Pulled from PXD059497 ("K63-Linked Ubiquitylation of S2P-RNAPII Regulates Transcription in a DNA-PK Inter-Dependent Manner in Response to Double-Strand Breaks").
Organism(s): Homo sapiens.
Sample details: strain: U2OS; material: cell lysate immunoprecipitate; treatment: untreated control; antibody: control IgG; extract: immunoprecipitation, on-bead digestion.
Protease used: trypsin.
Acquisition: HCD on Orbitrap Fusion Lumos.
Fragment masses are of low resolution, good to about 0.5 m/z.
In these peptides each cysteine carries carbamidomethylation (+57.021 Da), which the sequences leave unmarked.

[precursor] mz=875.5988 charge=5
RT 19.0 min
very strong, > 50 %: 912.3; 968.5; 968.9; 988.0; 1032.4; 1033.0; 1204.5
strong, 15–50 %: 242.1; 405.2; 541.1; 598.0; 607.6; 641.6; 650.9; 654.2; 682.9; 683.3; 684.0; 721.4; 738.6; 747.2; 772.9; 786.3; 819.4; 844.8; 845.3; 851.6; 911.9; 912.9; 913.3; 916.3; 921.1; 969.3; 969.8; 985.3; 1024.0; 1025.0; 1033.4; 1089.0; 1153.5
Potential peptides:
#1 KGNENQDESQTSASSCDETEIQISNQEEAERQPLGHVTK (0.90)
Chemical formula: C174H281N55O75S; Mass error: -0.2 ppm; Explained intensity: 20%; Bonds covered: 7 of 38; Protein's organism: Homo sapiens; Precursor neutral mass: 4372.958 Da; Residues whose order the peaks leave open: K1-D7, E8-E18, I21-Q26, E28-L34, G35-K39
Identified fragments: {"541.1": "y5", "654.2": "y6 or b6-NH3", "682.9": "y12²⁺", "747.2": "y13²⁺", "786.3": "b7", "985.3": "b9-NH3", "1089.0": "y19²⁺", "1153.5": "y20²⁺", "1204.5": "y21²⁺"}